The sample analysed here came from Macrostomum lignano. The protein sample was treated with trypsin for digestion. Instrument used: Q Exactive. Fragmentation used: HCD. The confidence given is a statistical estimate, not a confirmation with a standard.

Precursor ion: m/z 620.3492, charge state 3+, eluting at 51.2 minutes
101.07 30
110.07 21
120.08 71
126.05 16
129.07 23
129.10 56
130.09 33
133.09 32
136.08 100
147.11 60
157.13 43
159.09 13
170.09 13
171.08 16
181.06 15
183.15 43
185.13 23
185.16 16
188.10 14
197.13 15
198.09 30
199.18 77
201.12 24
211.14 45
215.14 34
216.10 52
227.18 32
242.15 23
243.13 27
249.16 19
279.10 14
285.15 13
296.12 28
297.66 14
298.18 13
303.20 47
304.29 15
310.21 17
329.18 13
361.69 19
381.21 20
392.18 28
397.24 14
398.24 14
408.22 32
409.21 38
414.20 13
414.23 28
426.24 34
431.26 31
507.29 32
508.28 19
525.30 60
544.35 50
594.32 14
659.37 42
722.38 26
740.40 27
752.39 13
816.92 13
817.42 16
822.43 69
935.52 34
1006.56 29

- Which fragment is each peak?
  147.11 -> y1; 303.20 -> y3; 431.26 -> y4; 544.35 -> y5; 659.37 -> y6; 822.43 -> y7; 935.52 -> y8; 1006.56 -> y9; 216.10 -> b2; 426.24 -> b4; 525.30 -> b5; 740.40 -> b7; 129.10 -> y1-H2O; 130.09 -> y1-NH3; 414.23 -> y4-NH3; 198.09 -> b2-H2O; 296.12 -> b3-NH3; 408.22 -> b4-H2O; 409.21 -> b4-NH3; 507.29 -> b5-H2O; 508.28 -> b5-NH3; 594.32 -> b6-H2O; 722.38 -> b7-H2O; 101.07 -> a1; 188.10 -> a2; 285.15 -> a3; 398.24 -> a4; 157.13 -> internal LA-CO; 183.15 -> internal PL-CO; 185.13 -> internal LA; 211.14 -> internal PL; 242.15 -> internal QL; 279.10 -> internal YD; 298.18 -> internal SPL; 310.21 -> internal PLV; 329.18 -> internal SQL; 392.18 -> internal LYD; 397.24 -> internal SPLV; 414.20 -> internal DIQG; 136.08 -> imm. Y

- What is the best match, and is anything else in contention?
    QSPLVSQLALYDIQGVK (0.99)

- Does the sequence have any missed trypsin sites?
  None were missed.

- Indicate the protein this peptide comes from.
  Malate dehydrogenase (BOX15_Mlig032304g3, A0A267H613), residues 54 to 70; the same sequence is also encoded elsewhere (other genes: 4).

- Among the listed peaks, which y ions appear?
  y1, y3, y4, y5, y6, y7, y8 and y9.